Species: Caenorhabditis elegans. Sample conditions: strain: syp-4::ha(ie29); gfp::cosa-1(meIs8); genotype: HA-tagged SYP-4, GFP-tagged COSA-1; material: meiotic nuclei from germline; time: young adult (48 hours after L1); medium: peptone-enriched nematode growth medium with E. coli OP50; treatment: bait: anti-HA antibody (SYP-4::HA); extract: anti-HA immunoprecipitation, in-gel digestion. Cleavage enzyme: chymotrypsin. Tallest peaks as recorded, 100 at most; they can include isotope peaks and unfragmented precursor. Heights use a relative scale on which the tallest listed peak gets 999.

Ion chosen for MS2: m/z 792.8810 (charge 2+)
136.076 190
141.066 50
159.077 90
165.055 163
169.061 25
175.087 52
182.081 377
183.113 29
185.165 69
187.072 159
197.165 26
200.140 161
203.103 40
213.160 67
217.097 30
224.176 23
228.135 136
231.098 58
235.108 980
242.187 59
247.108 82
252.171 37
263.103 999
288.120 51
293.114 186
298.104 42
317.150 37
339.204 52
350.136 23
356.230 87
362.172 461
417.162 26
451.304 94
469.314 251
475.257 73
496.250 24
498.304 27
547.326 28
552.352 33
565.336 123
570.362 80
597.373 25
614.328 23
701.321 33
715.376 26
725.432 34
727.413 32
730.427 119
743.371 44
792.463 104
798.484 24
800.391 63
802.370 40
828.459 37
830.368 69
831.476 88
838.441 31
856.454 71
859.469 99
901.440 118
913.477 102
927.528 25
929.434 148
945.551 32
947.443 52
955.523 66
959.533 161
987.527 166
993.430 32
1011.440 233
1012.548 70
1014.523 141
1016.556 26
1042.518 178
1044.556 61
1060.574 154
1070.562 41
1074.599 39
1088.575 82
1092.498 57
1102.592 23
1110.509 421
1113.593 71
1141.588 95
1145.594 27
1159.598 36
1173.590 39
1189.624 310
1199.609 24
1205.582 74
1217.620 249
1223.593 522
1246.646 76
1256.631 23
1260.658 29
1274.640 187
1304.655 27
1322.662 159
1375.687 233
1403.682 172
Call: DFVIVREQTEGEY
How sure: confident
Elemental formula: C70H105N17O25 | Intensity explained: 67% | Bond coverage: 11 of 12 | Taxon: Caenorhabditis elegans | Residues whose order the peaks leave open: D1-F2
Annotation:
mz,ion
182.081,y1 +Y
1011.440,y8
1110.509,y9 +V
1223.593,y10 +I
1322.662,y11 +V
263.103,b2 +DF
362.172,b3 +V
475.257,b4 +I
730.427,b6 +VR
859.469,b7 +E
987.527,b8 +Q
1088.575,b9 +T
1217.620,b10 +E
1274.640,b11 +G
1403.682,b12 +E
293.114,y2-H2O
350.136,y3-H2O
993.430,y8-H2O
1092.498,y9-H2O
1205.582,y10-H2O
1304.655,y11-H2O
1070.562,b9-H2O
1199.609,b10-H2O
1256.631,b11-H2O
235.108,a2
831.476,a7
959.533,a8
1060.574,a9
1189.624,a10
1246.646,a11
1375.687,a12
159.077,internal EG-CO
169.061,internal EG-H2O
185.165,internal VI-CO
187.072,internal EG
203.103,internal TE-CO
213.160,internal VI
231.098,internal TE
288.120,internal TEG
417.162,internal TEGE
498.304,internal IVRE
136.076,imm. Y